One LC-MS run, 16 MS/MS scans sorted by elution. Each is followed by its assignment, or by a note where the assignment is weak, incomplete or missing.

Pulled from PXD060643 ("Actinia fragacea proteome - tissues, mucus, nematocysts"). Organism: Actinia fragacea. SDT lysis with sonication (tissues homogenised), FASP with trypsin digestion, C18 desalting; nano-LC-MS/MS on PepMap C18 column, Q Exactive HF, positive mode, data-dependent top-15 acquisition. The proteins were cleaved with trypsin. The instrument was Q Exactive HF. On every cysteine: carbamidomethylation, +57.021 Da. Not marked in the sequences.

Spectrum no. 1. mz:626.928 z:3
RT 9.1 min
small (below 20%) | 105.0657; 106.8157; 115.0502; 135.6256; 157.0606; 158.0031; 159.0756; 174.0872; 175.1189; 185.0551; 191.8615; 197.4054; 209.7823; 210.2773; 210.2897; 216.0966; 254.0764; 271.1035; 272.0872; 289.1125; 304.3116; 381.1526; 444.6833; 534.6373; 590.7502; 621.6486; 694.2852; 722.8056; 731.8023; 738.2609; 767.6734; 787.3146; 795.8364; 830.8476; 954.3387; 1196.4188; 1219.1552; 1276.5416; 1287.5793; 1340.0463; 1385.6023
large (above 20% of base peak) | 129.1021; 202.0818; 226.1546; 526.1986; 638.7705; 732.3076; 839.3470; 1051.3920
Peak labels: no ion series assigned
Candidates, best first: unidentified

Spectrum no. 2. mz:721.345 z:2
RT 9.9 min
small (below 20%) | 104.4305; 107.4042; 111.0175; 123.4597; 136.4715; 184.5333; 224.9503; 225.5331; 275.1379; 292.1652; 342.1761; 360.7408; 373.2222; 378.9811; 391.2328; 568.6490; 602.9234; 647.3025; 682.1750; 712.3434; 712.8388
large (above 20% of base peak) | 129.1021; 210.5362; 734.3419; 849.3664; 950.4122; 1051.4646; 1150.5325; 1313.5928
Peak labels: no ion series assigned
Candidates, best first: no confident match

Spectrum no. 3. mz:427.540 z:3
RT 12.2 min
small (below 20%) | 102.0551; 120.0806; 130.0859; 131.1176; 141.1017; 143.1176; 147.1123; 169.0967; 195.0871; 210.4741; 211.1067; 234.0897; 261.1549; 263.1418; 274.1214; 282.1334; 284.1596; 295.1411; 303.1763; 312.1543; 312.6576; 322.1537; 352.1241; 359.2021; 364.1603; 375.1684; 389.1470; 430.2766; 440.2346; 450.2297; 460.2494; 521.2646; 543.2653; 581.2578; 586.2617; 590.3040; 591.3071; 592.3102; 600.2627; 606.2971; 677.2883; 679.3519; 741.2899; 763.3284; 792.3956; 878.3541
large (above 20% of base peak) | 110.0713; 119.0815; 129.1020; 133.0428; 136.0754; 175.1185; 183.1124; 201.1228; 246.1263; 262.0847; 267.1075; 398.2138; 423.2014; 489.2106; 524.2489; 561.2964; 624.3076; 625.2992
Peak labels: no ion series assigned
Candidates, best first: none found

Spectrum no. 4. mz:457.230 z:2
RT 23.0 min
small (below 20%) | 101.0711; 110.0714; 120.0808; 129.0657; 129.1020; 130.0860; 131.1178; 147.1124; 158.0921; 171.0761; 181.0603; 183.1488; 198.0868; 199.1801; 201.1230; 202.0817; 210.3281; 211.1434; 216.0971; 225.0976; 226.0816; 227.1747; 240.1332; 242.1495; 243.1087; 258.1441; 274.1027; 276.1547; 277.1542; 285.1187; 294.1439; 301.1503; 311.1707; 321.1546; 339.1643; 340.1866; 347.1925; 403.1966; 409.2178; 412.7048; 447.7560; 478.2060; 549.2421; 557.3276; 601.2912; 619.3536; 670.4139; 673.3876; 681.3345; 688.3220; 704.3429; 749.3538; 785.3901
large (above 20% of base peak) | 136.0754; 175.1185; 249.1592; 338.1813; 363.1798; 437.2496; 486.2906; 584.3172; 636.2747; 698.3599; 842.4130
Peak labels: no ion series assigned
Candidates, best first: no confident match

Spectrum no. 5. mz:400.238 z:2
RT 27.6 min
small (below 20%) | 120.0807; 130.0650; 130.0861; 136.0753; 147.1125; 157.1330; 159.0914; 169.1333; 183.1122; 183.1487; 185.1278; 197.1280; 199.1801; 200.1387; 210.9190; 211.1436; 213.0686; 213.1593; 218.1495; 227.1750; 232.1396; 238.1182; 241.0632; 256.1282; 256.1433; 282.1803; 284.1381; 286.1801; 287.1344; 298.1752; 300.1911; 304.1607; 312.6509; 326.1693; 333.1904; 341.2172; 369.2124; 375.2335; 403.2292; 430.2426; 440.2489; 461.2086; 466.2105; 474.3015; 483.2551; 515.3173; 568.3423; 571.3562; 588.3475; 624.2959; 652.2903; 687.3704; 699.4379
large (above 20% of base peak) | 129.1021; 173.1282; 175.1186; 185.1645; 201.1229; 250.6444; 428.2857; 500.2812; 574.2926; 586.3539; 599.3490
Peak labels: 175.1186 -> y1 +R, 304.1607 -> y2 +E, 403.2292 -> y3 +V, 500.2812 -> y4 +P, 250.6444 -> y4 2+, 599.3490 -> y5 +V, 201.1229 -> b2 +SL, 300.1911 -> b3 +V, 287.1344 -> y2-NH3, 483.2551 -> y4-NH3, 183.1122 -> b2-H2O, 282.1803 -> b3-H2O, 173.1282 -> a2, 326.1693 -> internal-PVE
Candidates, best first: {"SLVPVER": 0.75}
Apparently also in the isolation window: VLASPLAK, charge 2, m/z 399.76; its peaks: 147.1125 -> y1, 213.1593 -> b2, 218.1495 -> y2, 428.2857 -> y4, 515.3173 -> y5, 586.3539 -> y6, 699.4379 -> y7

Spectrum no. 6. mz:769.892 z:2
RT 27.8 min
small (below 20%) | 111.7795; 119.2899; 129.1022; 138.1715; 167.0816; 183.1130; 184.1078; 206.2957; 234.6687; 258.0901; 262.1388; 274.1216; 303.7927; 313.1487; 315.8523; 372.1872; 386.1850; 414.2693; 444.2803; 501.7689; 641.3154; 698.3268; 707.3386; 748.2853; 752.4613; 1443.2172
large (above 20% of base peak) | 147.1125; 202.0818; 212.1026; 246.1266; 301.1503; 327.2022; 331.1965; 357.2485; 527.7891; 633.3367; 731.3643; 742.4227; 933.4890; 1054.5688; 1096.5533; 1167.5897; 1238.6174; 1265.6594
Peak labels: 147.1125 -> y1 +K, 262.1388 -> y2 +D, 933.4890 -> y8, 1096.5533 -> y9 +Y, 1167.5897 -> y10 +A, 1238.6174 -> y11 +A, 202.0818 -> b2 +SN, 301.1503 -> b3 +V, 372.1872 -> b4 +A, 129.1022 -> y1-H2O, 731.3643 -> y6-H2O
Candidates, best first: {"SNVAAYAITEEKDK": 0.95}
Intensity explained: 27%

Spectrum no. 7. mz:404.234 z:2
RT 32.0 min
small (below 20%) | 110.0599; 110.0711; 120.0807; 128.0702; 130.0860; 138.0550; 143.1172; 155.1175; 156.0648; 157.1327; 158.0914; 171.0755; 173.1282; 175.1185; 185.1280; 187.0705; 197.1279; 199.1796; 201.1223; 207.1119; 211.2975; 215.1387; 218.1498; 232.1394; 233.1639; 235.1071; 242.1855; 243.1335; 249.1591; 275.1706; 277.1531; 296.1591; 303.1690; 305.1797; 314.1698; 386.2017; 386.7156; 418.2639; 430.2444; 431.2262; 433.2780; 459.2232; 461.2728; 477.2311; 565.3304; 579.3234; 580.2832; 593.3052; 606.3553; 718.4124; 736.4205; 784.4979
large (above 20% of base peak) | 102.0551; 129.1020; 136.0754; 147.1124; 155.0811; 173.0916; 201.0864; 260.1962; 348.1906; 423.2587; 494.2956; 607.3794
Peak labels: 147.1124 -> y1 +K, 218.1498 -> y2 +A, 494.2956 -> y4 +LY, 607.3794 -> y5 +L, 736.4205 -> y6 +E, 201.0864 -> b2 +AE, 314.1698 -> b3 +L, 129.1020 -> y1-H2O, 130.0860 -> y1-NH3, 201.1223 -> y2-NH3, 718.4124 -> y6-H2O, 296.1591 -> b3-H2O, 173.0916 -> a2, 207.1119 -> internal-YA-CO, 215.1387 -> internal-EL-CO, 235.1071 -> internal-YA, 243.1335 -> internal-EL, 249.1591 -> internal-LY-CO, 277.1531 -> internal-LY, 348.1906 -> internal-LYA, 461.2728 -> internal-LLYA, 102.0551 -> Imm-E, 136.0754 -> Imm-Y
Candidates, best first: {"AELLYAK": 0.75}

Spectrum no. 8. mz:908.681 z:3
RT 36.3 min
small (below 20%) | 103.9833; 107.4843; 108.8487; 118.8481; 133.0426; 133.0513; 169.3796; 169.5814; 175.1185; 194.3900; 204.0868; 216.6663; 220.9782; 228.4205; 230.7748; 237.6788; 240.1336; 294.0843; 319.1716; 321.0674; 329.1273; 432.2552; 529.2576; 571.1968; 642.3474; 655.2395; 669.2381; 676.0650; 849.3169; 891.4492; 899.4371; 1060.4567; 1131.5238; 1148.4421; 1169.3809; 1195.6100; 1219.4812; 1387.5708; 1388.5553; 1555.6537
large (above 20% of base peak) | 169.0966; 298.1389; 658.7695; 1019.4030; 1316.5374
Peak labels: 175.1185 -> y1 +R, 1019.4030 -> y7, 1148.4421 -> y8 +E, 1219.4812 -> y9 +A, 1316.5374 -> y10 +P, 658.7695 -> y10 2+, 1387.5708 -> y11 +A, 1555.6537 -> y13 +PA, 321.0674 -> b2 +CC, 849.3169 -> b7, 1169.3809 -> b9 +CC, 669.2381 -> b11 2+ +PA, 133.0426 -> a1, 169.0966 -> internal-PA, 240.1336 -> internal-PAA, 298.1389 -> internal-PAE, 329.1273 -> internal-CPA
Candidates, best first: {"CCKEDGVCCPAAPAEPTYCCYR": 0.90}
Intensity explained: 65% | Protein: Uncharacterized protein LOC116305247 (LOC116305247, A0A6P8IUJ8)

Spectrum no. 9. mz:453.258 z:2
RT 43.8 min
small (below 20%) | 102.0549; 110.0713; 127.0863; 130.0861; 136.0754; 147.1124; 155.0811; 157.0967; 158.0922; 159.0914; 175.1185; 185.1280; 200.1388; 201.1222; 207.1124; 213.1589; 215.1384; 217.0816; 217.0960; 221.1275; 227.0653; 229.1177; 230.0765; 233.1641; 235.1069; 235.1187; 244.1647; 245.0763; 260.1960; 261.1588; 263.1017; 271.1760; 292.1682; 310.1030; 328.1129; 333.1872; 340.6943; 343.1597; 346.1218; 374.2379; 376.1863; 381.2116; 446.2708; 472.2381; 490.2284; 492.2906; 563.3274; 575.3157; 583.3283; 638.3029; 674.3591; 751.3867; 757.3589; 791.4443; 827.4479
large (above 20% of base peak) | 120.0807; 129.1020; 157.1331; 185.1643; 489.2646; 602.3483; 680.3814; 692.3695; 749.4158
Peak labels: 147.1124 -> y1 +K, 260.1960 -> y2 +L, 374.2379 -> y3 +N, 489.2646 -> y4 +D, 602.3483 -> y5 +I, 749.4158 -> y6 +F, 157.0967 -> b2 +GV, 130.0861 -> y1-NH3, 472.2381 -> y4-NH3, 129.1020 -> a2, 343.1597 -> internal-IDN, 376.1863 -> internal-FID, 490.2284 -> internal-FIDN, 120.0807 -> Imm-F
Candidates, best first: {"GVFIDNLK": 0.95}
Intensity explained: 39% | Protein: Endothelin-converting enzyme homolog isoform X1 (LOC116305239, A0A6P8IYD3)

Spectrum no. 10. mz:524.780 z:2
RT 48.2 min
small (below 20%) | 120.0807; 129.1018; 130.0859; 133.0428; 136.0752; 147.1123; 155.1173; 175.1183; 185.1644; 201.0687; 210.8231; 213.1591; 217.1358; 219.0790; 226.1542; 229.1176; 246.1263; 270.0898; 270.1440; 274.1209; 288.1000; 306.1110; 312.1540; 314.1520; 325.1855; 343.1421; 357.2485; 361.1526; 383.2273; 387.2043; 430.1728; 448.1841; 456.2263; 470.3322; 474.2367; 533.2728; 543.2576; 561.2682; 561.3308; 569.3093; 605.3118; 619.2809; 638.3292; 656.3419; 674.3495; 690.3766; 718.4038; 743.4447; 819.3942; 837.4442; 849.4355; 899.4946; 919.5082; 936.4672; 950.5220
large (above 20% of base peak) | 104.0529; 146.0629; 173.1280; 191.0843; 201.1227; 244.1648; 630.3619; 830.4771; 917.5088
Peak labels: no ion series assigned
Candidates, best first: unidentified

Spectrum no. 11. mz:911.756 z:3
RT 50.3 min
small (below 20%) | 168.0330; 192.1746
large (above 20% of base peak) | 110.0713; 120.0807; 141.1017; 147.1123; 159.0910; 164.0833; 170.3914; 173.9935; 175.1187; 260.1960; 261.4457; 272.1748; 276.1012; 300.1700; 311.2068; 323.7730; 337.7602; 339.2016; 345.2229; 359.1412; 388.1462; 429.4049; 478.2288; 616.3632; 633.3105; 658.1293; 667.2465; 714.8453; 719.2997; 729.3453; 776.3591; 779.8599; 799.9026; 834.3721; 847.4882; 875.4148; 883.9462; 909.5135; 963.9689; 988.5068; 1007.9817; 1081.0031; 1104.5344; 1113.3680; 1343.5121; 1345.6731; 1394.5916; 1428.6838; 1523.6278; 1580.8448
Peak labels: 147.1123 -> y1 +K, 260.1960 -> y2 +L, 616.3632 -> y6, 909.5135 -> y9 +GHV, 1428.6838 -> y14, 714.8453 -> y14 2+, 799.9026 -> y16 2+ +GI, 883.9462 -> y18 2+ +PA, 963.9689 -> y19 2+ +C, 1081.0031 -> y21 2+ +FS, 388.1462 -> b4, 300.1700 -> y6-NH3 2+, 339.2016 -> internal-PAGI, 110.0713 -> Imm-H, 120.0807 -> Imm-F
Candidates, best first: {"GTNDGQFSCPAGISTDSEGHVAVADLK": 0.90}
Intensity explained: 36% | Protein: E3 ubiquitin-protein ligase TRIM71-like (LOC116299426, A0A6P8I9T6)

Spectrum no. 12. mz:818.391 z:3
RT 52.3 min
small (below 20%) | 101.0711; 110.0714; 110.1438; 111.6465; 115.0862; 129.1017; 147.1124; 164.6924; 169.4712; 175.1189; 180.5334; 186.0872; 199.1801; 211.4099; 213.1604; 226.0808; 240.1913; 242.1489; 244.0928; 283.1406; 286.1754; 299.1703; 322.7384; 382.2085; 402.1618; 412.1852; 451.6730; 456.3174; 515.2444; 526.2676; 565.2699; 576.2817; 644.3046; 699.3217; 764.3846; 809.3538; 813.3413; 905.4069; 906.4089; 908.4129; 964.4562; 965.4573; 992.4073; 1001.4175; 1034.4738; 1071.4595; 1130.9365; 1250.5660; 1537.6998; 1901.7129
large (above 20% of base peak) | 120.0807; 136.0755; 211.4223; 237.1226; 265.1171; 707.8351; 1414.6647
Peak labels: 147.1124 -> y1 +K, 526.2676 -> y4 +HNQ, 905.4069 -> y7 +SEY, 1414.6647 -> y12, 707.8351 -> y12 2+, 764.3846 -> y13 2+ +L, 265.1171 -> b2 +TY, 412.1852 -> b3 +F, 813.3413 -> b7, 129.1017 -> y1-H2O, 699.3217 -> y12-NH3 2+, 908.4129 -> b8-H2O, 237.1226 -> a2, 186.0872 -> internal-NA, 226.0808 -> internal-EN-H2O, 244.0928 -> internal-EN, 283.1406 -> internal-PGQ, 299.1703 -> internal-NAL, 382.2085 -> internal-PGQV, 402.1618 -> internal-SENA, 101.0711 -> Imm-Q, 110.0714 -> Imm-H, 120.0807 -> Imm-F, 136.0755 -> Imm-Y, 906.4089 -> y7 isotope
Candidates, best first: {"TYFSENALLPGQVQSEYHNQK": 0.90}
Intensity explained: 65% | Protein: Glycosylphosphatidylinositol anchor attachment 1 protein-like isoform X1 (LOC116293112, A0A6P8HJ10)

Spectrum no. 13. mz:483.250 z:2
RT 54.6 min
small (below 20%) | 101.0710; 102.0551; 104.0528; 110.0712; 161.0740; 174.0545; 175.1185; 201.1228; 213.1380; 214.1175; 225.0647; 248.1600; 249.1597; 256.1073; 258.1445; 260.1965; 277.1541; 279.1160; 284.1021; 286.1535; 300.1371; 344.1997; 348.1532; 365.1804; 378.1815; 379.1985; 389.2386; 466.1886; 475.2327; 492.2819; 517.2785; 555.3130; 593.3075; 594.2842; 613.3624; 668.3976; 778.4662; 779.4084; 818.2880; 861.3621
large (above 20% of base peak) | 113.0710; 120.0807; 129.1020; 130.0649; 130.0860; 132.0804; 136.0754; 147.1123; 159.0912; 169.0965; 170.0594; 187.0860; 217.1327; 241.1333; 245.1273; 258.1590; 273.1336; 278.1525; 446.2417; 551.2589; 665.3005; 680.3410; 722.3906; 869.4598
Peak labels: no ion series assigned
Candidates, best first: unknown

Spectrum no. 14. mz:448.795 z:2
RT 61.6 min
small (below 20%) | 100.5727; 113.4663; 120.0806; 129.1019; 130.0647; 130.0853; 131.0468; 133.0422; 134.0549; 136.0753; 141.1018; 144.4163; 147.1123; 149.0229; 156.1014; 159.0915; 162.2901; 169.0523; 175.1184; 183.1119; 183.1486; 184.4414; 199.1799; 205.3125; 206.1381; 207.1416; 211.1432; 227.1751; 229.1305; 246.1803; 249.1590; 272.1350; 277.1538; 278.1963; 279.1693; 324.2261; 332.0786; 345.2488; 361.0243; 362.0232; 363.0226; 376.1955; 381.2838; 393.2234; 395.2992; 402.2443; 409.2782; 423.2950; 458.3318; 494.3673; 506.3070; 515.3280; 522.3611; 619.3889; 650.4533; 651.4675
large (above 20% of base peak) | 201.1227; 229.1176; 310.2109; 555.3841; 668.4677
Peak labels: 147.1123 -> y1 +K, 246.1803 -> y2 +V, 345.2488 -> y3 +V, 458.3318 -> y4 +L, 555.3841 -> y5 +P, 278.1963 -> y5 2+, 668.4677 -> y6 +L, 229.1176 -> b2 +DI, 129.1019 -> y1-H2O, 130.0853 -> y1-NH3, 201.1227 -> a2, 183.1486 -> internal-LP-CO, 199.1799 -> internal-IL-CO, 211.1432 -> internal-LP, 227.1751 -> internal-IL, 310.2109 -> internal-PLV, 324.2261 -> internal-ILP, 409.2782 -> internal-PLVV, 423.2950 -> internal-LPLV
Candidates, best first: {"DILPLVVK": 0.90}
Intensity explained: 67% | Protein: Pre-mRNA-processing factor 6 (LOC116287021, A0A6P8GZ46)

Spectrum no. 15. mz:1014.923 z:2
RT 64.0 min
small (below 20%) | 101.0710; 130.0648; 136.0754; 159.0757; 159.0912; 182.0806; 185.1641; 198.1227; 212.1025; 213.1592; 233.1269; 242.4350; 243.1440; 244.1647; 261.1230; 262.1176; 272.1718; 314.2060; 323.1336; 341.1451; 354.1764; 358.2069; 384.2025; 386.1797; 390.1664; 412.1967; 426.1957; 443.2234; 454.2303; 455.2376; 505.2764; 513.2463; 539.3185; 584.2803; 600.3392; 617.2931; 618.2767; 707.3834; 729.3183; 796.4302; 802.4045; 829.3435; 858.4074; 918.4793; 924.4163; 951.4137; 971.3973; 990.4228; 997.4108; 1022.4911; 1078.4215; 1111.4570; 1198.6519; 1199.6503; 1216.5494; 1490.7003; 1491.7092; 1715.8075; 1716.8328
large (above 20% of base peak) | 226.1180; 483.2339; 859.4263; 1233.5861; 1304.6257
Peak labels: no ion series assigned
Candidates, best first: unknown

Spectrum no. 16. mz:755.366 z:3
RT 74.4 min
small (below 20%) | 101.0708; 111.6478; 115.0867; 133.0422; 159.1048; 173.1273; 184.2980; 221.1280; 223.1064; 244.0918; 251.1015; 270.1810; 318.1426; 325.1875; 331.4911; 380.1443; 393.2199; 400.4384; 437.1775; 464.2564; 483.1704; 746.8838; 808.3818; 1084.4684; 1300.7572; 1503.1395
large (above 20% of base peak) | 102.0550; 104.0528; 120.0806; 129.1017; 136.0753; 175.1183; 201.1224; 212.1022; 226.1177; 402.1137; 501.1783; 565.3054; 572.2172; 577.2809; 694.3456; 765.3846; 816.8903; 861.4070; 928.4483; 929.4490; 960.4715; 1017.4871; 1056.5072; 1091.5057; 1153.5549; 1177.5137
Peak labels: no ion series assigned
Candidates, best first: none found